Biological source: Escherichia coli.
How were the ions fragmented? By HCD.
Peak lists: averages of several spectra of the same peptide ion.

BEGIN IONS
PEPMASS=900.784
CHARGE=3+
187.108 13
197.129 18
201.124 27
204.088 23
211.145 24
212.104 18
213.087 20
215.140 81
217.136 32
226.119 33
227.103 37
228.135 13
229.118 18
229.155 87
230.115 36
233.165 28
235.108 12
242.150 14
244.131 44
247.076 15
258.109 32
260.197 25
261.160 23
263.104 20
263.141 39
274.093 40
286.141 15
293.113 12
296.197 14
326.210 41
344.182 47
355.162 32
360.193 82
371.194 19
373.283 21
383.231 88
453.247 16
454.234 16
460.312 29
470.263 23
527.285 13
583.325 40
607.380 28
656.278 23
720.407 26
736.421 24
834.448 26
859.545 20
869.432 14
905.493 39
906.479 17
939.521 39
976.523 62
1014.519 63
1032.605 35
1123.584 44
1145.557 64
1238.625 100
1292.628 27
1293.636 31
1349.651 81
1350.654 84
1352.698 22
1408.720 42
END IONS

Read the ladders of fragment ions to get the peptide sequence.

The precursor's neutral mass is 2699.330 Da, given m/z 900.784 and charge 3+.

y ions, from the C-terminus, starting at water plus a proton (19.018):
y2 260.197: +241.179 = a gap that fits K + L/I (order open)
y3 373.283: +113.086 = L/I
y4 460.312: +87.029 = S
y5 607.380: +147.068 = F
y6 736.421: +129.041 = E
y8 1014.519: +278.098 = a gap that fits D + Y, or F + M (order open)
y9 1145.557: +131.038 = M
y10 1292.628: +147.071 = F
y11 1349.651: +57.023 = G
Delta (MH+ - last y): 1350.69 = a gap (residues unknown)

b-ion ladder, read starting at the N-terminus, from a single proton (1.007):
b? 258.109: +257.102 = a gap that fits A + W, or E + Q (order open)
b? 371.194: +113.085 = L/I
b? 470.263: +99.069 = V
b? 720.407: +250.144 = a gap that fits H + L/I (order open)
b? 834.448: +114.041 = N
b? 905.493: +71.045 = A
b? 976.523: +71.030 = A
b? 1123.584: +147.061 = F
b? 1238.625: +115.041 = D
b? 1408.720: +170.095 = a gap that fits A + V, or G + L/I (order open)

From b 1238.625, y 1349.651 and the neutral mass: 113.07 = L/I

The steps fix (257.102 Da)LV(250.144 Da)NAAFDLGFM(278.098 Da)EFSL(241.179 Da), where a mass stands for residues that they leave open. I and L are not distinguished.

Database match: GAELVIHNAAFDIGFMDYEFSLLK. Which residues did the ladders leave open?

GAE weighs 257.101, for the gap of 257.102.
IH weighs 250.143, for the gap of 250.144.
DY weighs 278.090, for the gap of 278.098.
LK weighs 241.179, for the gap of 241.179.
Total: 2699.331 Da calculated, 2699.330 Da from the precursor.

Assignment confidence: 99%
Peak labels:
y2	260.197
y3	373.283
y4	460.312
y5	607.380
y6	736.421
y8	1014.519
y9	1145.557
y10	1292.628
y11	1349.651
b3	258.109
b4	371.194
b5	470.263
b7	720.407
b8	834.448
b9	905.493
b9 2+	453.247
b10	976.523
b11	1123.584
b12	1238.625
b14	1408.720
a3	230.115
int(SL)	201.124
int(DI)	229.118
int(FS)	235.108
int(MD)	247.076
int(FD)	263.104
int(DIG)	286.141
int(YE)	293.113
y10 isotope	1293.636
y11 isotope	1350.654